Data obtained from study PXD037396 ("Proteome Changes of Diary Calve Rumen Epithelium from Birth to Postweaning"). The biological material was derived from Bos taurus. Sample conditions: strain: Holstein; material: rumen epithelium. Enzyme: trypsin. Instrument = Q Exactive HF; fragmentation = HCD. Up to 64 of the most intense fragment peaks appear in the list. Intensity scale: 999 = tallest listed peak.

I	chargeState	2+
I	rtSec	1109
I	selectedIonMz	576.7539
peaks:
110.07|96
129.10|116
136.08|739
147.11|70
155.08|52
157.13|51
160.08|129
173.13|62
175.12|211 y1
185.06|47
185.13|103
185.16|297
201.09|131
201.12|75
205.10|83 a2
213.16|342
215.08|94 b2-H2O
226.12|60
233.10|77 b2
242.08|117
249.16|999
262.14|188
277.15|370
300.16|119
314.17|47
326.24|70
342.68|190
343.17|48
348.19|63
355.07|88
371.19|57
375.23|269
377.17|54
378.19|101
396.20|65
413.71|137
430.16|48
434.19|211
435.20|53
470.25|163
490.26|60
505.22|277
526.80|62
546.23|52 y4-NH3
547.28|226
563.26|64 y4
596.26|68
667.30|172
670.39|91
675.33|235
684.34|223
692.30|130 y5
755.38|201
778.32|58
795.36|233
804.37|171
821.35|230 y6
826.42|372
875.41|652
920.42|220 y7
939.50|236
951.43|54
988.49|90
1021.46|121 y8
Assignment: MTVEEQMER (confidence 90%)
Formula: C45H77N13O18S2 | Share of listed intensity explained: 12% | Backbone bonds with an ion: 6 of 8 | Source protein: Pleckstrin homology domain containing A5 (PLEKHA5, A0A3Q1MKS3) | Location: 819-827 | Organism: Bos taurus | Measured neutral mass: 1151.493 Da